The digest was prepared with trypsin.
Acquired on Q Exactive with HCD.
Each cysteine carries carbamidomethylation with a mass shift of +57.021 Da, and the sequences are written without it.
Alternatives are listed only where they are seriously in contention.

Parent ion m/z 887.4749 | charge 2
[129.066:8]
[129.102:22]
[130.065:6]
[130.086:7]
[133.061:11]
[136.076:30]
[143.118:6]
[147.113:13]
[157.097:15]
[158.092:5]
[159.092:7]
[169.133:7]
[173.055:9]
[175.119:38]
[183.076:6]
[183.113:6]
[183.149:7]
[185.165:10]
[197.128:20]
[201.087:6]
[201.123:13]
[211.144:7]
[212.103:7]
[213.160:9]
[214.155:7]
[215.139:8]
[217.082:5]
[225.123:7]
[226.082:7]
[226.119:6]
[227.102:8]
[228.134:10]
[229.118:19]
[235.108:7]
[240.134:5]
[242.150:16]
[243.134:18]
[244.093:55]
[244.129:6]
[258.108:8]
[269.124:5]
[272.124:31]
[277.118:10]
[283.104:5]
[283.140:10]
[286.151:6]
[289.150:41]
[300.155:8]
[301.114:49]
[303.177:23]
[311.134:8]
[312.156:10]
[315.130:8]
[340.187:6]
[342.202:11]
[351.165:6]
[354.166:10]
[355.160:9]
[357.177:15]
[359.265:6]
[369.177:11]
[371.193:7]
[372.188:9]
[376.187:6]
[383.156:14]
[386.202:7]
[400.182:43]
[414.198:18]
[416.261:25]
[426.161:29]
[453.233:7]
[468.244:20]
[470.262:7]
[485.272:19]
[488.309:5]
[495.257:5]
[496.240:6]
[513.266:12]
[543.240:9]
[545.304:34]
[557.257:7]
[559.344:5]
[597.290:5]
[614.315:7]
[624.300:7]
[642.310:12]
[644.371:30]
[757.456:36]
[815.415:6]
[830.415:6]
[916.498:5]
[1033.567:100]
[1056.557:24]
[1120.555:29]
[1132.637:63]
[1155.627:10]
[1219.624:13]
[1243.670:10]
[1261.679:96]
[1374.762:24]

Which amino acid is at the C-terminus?
Arginine, symbol R.

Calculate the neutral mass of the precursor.
1772.935 Da = 2 × (m/z − 1.00728).

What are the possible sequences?
VGDQIEVFEIVEIQR
Posterior probability: 0.99

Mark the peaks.
a2 = 129.102, b2 = 157.097, y1-NH3 = 158.092, internal GD = 173.055, y1 = 175.119, internal IV-CO = 185.165, internal EV-CO = 201.123, internal IV = 213.160, internal QI-CO = 214.155, internal IE-CO = 215.139, internal IE-H2O = 225.123, internal EV = 229.118, internal QI = 242.150, internal IE = 243.134, internal DQ = 244.093, a3 = 244.129, b3 = 272.124, internal FE = 277.118, y2-NH3 = 286.151, internal GDQ = 301.114, y2 = 303.177, internal IEV = 342.202, internal DQI = 357.177, internal QIE = 371.193, a4 = 372.188, internal EVF = 376.187, b4-NH3 = 383.156, b4 = 400.182, internal GDQI = 414.198, y3 = 416.261, internal QIEV = 470.262, a5 = 485.272, b5-H2O = 495.257, b5-NH3 = 496.240, b5 = 513.266, y4 = 545.304, a6 = 614.315, b6-H2O = 624.300, b6 = 642.310, y5 = 644.371, y6 = 757.456, y8 = 1033.567, y9 = 1132.637, y10-H2O = 1243.670, y10 = 1261.679, y11 = 1374.762

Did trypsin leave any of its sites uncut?
The peptide contains none.

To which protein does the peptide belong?
Translation initiation factor IF-2 (infB, B6ENE2), residues 874 to 888.

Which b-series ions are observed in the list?
b2, b3, b4, b5 and b6.

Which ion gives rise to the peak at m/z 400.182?
That's b4 at m/z 400.182, in other words the first 4 residues (VGDQ), charge 1+.